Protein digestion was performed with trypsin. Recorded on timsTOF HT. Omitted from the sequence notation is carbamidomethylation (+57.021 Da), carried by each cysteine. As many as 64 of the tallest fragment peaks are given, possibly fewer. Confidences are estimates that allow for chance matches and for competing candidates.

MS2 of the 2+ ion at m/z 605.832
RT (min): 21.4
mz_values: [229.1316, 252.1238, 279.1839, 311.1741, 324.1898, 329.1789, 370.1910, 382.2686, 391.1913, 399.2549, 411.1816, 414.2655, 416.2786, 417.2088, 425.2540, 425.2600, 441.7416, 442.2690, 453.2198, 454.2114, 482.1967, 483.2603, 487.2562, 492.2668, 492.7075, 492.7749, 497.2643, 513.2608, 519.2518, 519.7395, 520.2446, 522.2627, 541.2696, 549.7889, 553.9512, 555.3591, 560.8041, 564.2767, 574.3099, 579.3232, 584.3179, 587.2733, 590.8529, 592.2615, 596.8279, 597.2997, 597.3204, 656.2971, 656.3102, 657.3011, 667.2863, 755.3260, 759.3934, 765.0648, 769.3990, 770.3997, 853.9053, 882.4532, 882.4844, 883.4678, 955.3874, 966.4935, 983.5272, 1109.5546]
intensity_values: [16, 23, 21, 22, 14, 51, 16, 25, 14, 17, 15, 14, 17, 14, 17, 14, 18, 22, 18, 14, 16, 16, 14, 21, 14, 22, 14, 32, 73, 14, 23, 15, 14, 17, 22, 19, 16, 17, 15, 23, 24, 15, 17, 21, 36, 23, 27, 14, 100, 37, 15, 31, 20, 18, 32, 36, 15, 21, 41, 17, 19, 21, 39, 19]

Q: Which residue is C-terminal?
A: Lysine (K)

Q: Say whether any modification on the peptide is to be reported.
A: No modifications to list.

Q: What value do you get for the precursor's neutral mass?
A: 1209.649 Da; that is (m/z − 1.00728) times 2.

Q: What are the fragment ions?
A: 311.1741 -> b3-H2O | 329.1789 -> b3 | 441.7416 -> y8^2 | 442.2690 -> b4 | 483.2603 -> y9-H2O^2 | 492.2668 -> y9^2 | 519.2518 -> y5 | 555.3591 -> b5 | 596.8279 -> parent-H2O^2 | 597.3204 -> parent-NH3^2 | 656.3102 -> y6 | 769.3990 -> y7 | 882.4844 -> y8 | 966.4935 -> y9-NH3 | 983.5272 -> y9

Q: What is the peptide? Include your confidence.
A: INTLIHSNGNK, probability 0.99

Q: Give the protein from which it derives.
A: Large ribosomal subunit protein uL23 (rpl23, A0ABY6HVP3), residues 56 to 66.

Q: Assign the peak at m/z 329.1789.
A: At m/z 329.1789: b3, corresponding to the first 3 residues (INT), charge 1+.

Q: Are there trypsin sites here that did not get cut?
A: The peptide contains none.

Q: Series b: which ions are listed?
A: b3, b4 and b5.